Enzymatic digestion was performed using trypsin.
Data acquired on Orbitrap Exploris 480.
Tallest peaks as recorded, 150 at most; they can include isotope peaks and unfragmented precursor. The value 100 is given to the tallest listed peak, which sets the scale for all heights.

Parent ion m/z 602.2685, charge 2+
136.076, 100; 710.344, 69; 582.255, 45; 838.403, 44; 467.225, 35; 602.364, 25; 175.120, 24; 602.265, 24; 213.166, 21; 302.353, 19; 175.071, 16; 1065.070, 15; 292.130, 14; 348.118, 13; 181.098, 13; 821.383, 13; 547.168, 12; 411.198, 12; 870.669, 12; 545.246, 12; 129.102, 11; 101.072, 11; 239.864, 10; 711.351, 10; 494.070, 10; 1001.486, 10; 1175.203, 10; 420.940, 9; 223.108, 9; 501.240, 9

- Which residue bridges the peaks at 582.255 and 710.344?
  That is a gap of 128.089, so it matches lysine (K) (residue mass 128.095).

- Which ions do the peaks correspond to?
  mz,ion
101.072,Q immonium
136.076,Y immonium
175.071,a2
175.120,y1
292.130,int(YQ)
348.118,b3-H2O
411.198,y6-NH3++
467.225,y3
501.240,y7++
582.255,y4
710.344,y5
711.351,y5 iso1
821.383,y6-NH3
838.403,y6
1001.486,y7

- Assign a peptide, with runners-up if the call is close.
  DSYQKDYER
Match confidence: very high